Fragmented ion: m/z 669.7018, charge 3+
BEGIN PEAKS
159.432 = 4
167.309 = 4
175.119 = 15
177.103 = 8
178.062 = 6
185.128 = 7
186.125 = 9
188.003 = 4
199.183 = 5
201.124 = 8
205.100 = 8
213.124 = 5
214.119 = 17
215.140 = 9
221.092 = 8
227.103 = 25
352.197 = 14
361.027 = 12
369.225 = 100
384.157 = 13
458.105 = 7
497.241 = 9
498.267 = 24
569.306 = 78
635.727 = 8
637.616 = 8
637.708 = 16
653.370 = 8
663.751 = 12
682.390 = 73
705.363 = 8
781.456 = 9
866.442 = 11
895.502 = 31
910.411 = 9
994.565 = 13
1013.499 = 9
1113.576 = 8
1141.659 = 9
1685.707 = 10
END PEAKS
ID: YGYLLANAFVNVLAEPPR, 0.99
Chemical formula: C95H143N23O25; Calculated mass: 2006.0625 Da; Precursor error: +10.5 ppm; Share of listed intensity explained: 71%; Protein match: Neuronal cell adhesion molecule (Nrcam, Q810U4); Organism: Mus musculus; Order not shown by the fragments: Y1-G2, L5-A8
Marked peaks: 369.225 -> y3; 569.306 -> y5; 682.390 -> y6; 895.502 -> y8; 227.103 -> int EP; 498.267 -> y4; 214.119 -> int VN; 175.119 -> y1; 352.197 -> y3-NH3; 994.565 -> y9; 384.157 -> b3; 866.442 -> b8; 497.241 -> b4; 781.456 -> y7; 186.125 -> int VN-CO; 221.092 -> b2; 185.128 -> int LA

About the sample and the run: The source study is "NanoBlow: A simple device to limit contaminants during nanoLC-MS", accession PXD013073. The sample under study is from Mus musculus. Sample details: material: brain tryptic digest; dose: 100 ng peptide injected. Protease: trypsin. How were the spectra acquired? On Q Exactive, using HCD.